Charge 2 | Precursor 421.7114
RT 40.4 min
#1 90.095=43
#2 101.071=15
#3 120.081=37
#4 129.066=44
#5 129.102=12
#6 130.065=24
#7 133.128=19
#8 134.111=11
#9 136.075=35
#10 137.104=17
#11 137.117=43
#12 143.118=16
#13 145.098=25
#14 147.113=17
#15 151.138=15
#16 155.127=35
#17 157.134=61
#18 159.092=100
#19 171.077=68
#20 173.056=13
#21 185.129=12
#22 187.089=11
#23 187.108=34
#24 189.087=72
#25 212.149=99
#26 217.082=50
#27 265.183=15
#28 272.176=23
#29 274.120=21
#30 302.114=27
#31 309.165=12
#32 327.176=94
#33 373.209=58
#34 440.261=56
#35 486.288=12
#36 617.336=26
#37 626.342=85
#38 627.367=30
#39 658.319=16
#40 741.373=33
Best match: TDWLDGK(+8.01)
Conf.: firm
Modified residues: a heavy SILAC label on K7
Elemental formula: C31[13C]6H55N7[15N]2O13
Theoretical neutral mass: 841.4061 Da
Observed mass: 841.408 Da
Order taken from the database: none
Fragment annotation:
137.117: y(1)-H2O
155.127: y(1)
159.092: imm(W)
173.056: internal-DG
189.087: a(2)
212.149: y(2)
217.082: b(2)
274.120: internal-DW-CO
302.114: internal-DW
309.165: y(3)-H2O
327.176: y(3)
440.261: y(4)
626.342: y(5)
741.373: y(6)

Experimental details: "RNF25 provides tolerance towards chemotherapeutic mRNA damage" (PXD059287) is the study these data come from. Sampled organism(s): Homo sapiens. Sample conditions: strain: HAP1; material: cells; dose: 5 µM; time: 4 hours; extract: diGly (ubiquitin remnant) peptide enrichment. The proteins were cleaved with trypsin. Acquired on Q Exactive Plus with HCD.